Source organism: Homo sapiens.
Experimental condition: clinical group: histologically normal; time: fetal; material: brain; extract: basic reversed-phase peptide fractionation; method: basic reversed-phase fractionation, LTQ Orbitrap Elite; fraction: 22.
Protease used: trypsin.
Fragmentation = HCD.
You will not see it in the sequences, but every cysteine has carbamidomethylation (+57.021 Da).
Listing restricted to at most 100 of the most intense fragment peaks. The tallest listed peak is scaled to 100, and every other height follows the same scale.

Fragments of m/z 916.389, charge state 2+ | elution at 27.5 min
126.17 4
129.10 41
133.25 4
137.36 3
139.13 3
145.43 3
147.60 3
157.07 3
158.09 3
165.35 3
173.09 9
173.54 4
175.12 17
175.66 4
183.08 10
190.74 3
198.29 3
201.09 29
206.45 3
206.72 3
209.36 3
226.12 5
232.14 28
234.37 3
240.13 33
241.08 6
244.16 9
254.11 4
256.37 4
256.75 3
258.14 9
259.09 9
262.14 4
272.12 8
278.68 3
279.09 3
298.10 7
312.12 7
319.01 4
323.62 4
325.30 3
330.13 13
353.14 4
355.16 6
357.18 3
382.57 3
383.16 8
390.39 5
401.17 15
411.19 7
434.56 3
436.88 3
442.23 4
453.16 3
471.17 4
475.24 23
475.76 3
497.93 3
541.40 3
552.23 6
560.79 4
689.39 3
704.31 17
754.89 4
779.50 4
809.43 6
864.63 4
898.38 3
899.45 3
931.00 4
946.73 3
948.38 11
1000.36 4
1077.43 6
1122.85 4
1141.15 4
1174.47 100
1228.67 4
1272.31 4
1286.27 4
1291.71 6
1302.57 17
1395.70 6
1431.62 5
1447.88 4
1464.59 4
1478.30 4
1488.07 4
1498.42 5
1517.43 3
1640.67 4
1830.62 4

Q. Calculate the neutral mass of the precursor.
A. From (m/z − 1.00728) × 2 we get 1830.763 Da.

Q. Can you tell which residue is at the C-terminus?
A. Arginine, R.

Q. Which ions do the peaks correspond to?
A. y1-NH3 (158.09); a2 (173.09); y1 (175.12); b2-H2O (183.08); b2 (201.09); int(EK-H2O) (240.13); int(EE-H2O) (241.08); b3-H2O (254.11); int(EK) (258.14); int(EE) (259.09); b3 (272.12); int(AEE-H2O) (312.12); int(AEE) (330.13); b4-H2O (383.16); b4 (401.17); int(PEED) (471.17); y3 (475.24); y5 (704.31); y7 (948.38); y8 (1077.43); y9 (1174.47); y10 (1302.57); y11 (1431.62)

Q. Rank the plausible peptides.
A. EAAEEKPEEDNDYHR (99%)

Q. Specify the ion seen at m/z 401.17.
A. The signal at m/z 401.17 corresponds to b4, namely the first 4 residues (EAAE), charge 1+.